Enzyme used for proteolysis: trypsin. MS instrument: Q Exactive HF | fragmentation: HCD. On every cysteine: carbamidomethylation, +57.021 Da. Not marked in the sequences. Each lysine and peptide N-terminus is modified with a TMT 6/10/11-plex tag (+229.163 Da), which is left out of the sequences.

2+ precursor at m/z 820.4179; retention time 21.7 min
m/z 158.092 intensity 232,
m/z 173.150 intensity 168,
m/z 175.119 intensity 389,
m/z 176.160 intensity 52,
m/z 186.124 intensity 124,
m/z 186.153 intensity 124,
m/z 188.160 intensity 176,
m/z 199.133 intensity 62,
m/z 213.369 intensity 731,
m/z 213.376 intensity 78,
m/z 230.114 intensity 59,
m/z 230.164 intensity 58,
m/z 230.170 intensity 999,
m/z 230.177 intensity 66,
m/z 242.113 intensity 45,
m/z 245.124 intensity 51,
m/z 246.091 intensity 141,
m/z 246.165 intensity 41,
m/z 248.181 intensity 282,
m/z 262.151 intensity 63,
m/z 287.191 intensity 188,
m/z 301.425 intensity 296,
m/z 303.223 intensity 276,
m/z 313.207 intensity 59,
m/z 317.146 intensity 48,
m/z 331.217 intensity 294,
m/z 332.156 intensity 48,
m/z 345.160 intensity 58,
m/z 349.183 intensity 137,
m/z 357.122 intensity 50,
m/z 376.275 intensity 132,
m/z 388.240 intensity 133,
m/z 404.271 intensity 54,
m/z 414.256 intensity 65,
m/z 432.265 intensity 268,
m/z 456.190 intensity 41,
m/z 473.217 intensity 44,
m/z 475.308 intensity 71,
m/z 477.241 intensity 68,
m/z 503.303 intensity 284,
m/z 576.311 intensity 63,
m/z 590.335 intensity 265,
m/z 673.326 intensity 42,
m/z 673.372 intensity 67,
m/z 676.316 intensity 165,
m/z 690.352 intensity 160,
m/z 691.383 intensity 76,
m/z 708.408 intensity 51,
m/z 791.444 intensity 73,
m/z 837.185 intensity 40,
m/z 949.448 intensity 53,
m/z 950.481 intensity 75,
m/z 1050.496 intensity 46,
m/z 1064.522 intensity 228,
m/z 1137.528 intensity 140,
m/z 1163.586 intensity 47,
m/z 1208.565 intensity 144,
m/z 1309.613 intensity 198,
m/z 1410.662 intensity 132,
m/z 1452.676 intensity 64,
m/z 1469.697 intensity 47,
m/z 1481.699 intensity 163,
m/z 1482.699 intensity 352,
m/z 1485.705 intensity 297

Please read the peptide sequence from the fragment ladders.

For the precursor at m/z 820.4179 in charge state 2+, the neutral mass is 1638.821 Da.

y series read C-terminus first; origin at water plus a proton (19.018):
y1 175.119: +156.101 = R
y2 262.151: +87.032 = S
y3 349.183: +87.032 = S
y4 477.241: +128.058 = Q
y5 576.311: +99.070 = V
y6 690.352: +114.041 = N
y8 949.448: +259.096 = possibly C(+57.02) + V, or M + Q
y9 1050.496: +101.048 = T
y10 1137.528: +87.032 = S
y11 1208.565: +71.037 = A
y12 1309.613: +101.048 = T
Subtracting the last y ion from MH+: 330.22 = T with the terminal +229.16

Take a proton (1.007) as the start and read the b series from the N-terminus:
b1 331.217: +330.210 = T with the terminal +229.16
b2 432.265: +101.048 = T
b3 503.303: +71.038 = A
b4 590.335: +87.032 = S
b5 691.383: +101.048 = T
b7 950.481: +259.098 = possibly C(+57.02) + V, or M + Q
b8 1064.522: +114.041 = N
b9 1163.586: +99.064 = V

Sequence with mass gaps: TTAST[gap 259.098]NVQSSR.

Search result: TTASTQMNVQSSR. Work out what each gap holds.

259.098 Da is QM, whose residues add up to 259.099.
Total: 1638.820 Da calculated, 1638.821 Da from the precursor.

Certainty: 99%
Labelled peaks: y1-NH3 = 158.092 | y1 = 175.119 | int. TQ = 230.114 | whole tag = 230.170 | y2-NH3 = 245.124 | int. MN = 246.091 | y2 = 262.151 | a1 = 303.223 | int. STQ = 317.146 | b1 = 331.217 | y3-NH3 = 332.156 | int. MNV = 345.160 | y3 = 349.183 | a2 = 404.271 | b2-H2O = 414.256 | b2 = 432.265 | int. QMNV = 473.217 | a3 = 475.308 | y4 = 477.241 | b3 = 503.303 | y5 = 576.311 | b4 = 590.335 | y6-NH3 = 673.326 | b5-H2O = 673.372 | y6 = 690.352 | b5 = 691.383 | y8 = 949.448 | b7 = 950.481 | y9 = 1050.496 | b8 = 1064.522 | y10 = 1137.528 | b9 = 1163.586 | y11 = 1208.565 | y12 = 1309.613